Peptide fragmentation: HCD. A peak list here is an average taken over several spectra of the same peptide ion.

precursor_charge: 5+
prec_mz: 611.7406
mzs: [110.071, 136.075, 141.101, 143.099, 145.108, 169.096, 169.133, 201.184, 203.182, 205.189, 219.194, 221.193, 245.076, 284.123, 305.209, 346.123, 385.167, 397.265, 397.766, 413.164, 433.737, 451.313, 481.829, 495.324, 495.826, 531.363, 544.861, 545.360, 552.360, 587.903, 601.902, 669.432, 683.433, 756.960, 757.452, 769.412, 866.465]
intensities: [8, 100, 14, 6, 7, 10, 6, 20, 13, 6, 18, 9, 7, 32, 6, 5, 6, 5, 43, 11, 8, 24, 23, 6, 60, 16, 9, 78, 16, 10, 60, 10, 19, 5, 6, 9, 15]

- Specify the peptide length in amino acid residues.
  19 amino acid residues.

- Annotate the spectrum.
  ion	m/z
y1	451.313
y2	552.360
y4	769.412
y5	866.465
y5^2	433.737
b2^2	397.766
b4^2	495.826
b5^2	545.360
b6^2	601.902
b7^2	683.433
b8^2	756.960
int PA-CO	141.101
int PA	169.096
int DE	245.076
int PAD	284.123
int DET	346.123
int ETPG	385.167
int PADE	413.164
Y immonium	136.075
tag ion	305.209
b8^2 M+1	757.452

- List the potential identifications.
  [iTRAQ8plex]-GK[iTRAQ8plex]PVVLYFYPADETPGC[Carbamidomethyl]TK[iTRAQ8plex], very strong

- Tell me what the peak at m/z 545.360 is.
  The identity of the m/z 545.360 peak is b5^2: the first 5 residues (GKPVV), charge 2+.

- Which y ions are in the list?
  y1, y2, y4 and y5.

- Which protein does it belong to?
  Peroxiredoxin Q, chloroplastic (PRXQ, Q9LU86), residues 95 to 113.